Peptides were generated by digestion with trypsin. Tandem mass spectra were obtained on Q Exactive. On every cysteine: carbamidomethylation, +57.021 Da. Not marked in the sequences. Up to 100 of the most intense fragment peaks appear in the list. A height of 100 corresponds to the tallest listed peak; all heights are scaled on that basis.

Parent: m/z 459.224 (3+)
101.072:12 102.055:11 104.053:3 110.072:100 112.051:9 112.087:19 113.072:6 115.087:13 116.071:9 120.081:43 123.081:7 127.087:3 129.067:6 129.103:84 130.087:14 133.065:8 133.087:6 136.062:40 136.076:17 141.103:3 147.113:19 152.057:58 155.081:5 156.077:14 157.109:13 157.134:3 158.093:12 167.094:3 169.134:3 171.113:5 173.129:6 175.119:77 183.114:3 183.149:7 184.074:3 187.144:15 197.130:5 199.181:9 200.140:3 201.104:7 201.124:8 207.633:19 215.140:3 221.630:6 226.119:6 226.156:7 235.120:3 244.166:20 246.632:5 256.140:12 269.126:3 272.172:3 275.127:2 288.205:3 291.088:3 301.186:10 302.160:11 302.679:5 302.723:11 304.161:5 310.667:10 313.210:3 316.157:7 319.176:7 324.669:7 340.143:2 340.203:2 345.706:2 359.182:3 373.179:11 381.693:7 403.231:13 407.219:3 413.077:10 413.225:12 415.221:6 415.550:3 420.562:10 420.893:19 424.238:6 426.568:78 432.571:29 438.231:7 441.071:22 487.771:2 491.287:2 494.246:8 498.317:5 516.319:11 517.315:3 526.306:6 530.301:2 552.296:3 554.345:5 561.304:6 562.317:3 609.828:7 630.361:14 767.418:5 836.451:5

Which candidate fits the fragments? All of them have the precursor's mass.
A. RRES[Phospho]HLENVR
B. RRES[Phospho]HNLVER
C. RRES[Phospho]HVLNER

Answer: B
Ion types: b and y; matched: 6 for A, 9 for B and 7 for C.

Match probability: 0.99
Annotated peaks:
175.12 y1+
304.16 y2+
403.23 y3+
516.32 y4+
630.36 y5+
767.42 y6+
313.21 b2+
157.11 b2++
221.63 b3++
158.09 y1-NH3+
424.24 b3-H2O+
256.14 b4-H3PO4++
324.67 b5-H3PO4++
381.69 b6-H3PO4++
438.23 b7-H3PO4++
487.77 b8-H3PO4++
552.30 b9-H3PO4++
426.57 p-H3PO4+++
102.06 imm(E)
110.07 imm(H)
112.09 imm(R-NH3)